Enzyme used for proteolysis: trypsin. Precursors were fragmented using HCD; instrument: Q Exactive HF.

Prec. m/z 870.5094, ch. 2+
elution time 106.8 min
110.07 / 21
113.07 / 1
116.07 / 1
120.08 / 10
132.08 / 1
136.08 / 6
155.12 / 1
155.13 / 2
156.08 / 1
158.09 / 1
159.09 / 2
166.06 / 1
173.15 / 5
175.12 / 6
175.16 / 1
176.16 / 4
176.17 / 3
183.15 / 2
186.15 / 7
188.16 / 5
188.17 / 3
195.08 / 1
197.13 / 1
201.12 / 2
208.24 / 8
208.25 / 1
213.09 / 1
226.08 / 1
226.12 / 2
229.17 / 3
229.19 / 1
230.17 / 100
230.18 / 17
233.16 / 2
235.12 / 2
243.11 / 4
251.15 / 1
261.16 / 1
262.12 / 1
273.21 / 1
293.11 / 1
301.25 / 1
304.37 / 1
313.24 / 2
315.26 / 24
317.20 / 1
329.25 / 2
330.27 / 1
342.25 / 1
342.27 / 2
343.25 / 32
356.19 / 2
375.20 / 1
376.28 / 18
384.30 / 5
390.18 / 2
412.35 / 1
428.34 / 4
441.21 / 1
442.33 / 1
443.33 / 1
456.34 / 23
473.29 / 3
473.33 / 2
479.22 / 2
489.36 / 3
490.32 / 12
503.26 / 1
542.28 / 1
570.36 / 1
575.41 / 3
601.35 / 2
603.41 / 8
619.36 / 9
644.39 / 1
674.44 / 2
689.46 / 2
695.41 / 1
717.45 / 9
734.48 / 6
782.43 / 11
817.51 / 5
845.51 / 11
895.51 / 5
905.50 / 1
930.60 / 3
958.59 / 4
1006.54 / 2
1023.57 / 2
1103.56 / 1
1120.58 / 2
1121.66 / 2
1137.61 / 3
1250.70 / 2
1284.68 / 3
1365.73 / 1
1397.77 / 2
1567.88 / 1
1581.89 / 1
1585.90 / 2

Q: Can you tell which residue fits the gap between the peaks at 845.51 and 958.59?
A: Observed difference: 113.08. Matching residue: leucine or isoleucine (L/I). Residue mass: 113.08.

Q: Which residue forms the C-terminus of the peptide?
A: K (lysine).

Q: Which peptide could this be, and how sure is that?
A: [TMT6plex]-ILFNQLYENK[TMT6plex]
How sure: 99%
Also possible: nothing close

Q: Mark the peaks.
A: 230.17 is tag ion; 343.25 is b1; 315.26 is a1; 456.34 is b2; 376.28 is y1; 490.32 is y2; 845.51 is b5; 782.43 is y4; 120.08 is F immonium; 619.36 is y3; 717.45 is b4; 603.41 is b3; 136.08 is Y immonium; 895.51 is y5; 817.51 is a5; 958.59 is b6; 243.11 is int. NQ; 428.34 is a2; 1284.68 is y8; 1137.61 is y7; 575.41 is a3; 930.60 is a6; 473.29 is y2-NH3; 233.16 is int. LF-CO; 1023.57 is y6; 1250.70 is b8; 390.18 is int. FNQ; 1121.66 is b7; 1006.54 is y6-NH3; 356.19 is int. NQL; 1397.77 is y9; 601.35 is y3-H2O; 689.46 is a4; 1120.58 is y7-NH3; 262.12 is int. FN; 503.26 is int. LFNQ; 375.20 is int. LFN; 261.16 is int. LF; 293.11 is int. YE

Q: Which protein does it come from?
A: Dedicator of cytokinesis protein 1 (DOCK1, Q14185), residues 754 to 763.

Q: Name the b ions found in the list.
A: b1, b2, b3, b4, b5, b6, b7 and b8.